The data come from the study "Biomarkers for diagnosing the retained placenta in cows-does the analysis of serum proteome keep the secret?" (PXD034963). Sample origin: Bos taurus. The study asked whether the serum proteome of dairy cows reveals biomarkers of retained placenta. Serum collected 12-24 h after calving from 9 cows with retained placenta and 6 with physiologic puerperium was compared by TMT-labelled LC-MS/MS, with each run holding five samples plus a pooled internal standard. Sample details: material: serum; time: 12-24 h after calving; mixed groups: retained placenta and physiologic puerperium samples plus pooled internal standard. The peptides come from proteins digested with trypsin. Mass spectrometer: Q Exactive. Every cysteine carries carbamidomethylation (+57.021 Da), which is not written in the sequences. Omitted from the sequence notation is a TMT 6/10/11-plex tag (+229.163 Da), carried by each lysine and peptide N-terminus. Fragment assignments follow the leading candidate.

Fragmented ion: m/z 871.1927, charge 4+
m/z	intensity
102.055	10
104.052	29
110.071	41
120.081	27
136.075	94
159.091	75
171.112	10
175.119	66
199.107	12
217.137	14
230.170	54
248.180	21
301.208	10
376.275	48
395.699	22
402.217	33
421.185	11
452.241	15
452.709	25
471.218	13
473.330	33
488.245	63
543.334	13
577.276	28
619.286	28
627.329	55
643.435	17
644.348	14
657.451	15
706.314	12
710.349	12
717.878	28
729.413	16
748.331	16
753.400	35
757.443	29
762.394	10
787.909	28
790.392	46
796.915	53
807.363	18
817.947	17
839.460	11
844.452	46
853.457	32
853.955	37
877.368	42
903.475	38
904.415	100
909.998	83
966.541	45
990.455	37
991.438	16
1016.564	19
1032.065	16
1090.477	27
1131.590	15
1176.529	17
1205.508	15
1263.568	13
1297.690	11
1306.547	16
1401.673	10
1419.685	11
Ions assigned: y1 175.119 | y3 421.185 | y5 577.276 | y6 706.314 | y7 807.363 | y8 904.415 | y8^2+ 452.709 | y10 1090.477 | y11 1205.508 | y12 1306.547 | y26^2+ 1419.685 | b1 301.208 | b4 644.348 | b5 757.443 | b10 1297.690 | b11^2+ 717.878 | b12^2+ 753.400 | b13^2+ 796.915 | b14^2+ 853.457 | b15^2+ 909.998 | b16^2+ 966.541 | b17^2+ 1032.065 | b4-NH3 627.329 | b13-H2O^2+ 787.909 | b14-H2O^2+ 844.452 | PT-CO internal 171.112 | PT internal 199.107 | immonium E 102.055 | immonium M 104.052 | immonium H 110.071 | whole tag 230.170 | b14^2+ M+1 853.955
Top hit: AQQSLPELSNHASILIMLTDGEPTEGVMDR (confidence 99%)
Modifications: only the fixed ones; Precursor error: -0.4 ppm; Share of listed intensity explained: 54%; Backbone bonds with an ion: 20 of 29; Precursor neutral mass: 3480.742 Da; Order not shown by the fragments: Q2-S4, P6-N10, G21-E22, G26-V27, M28-D29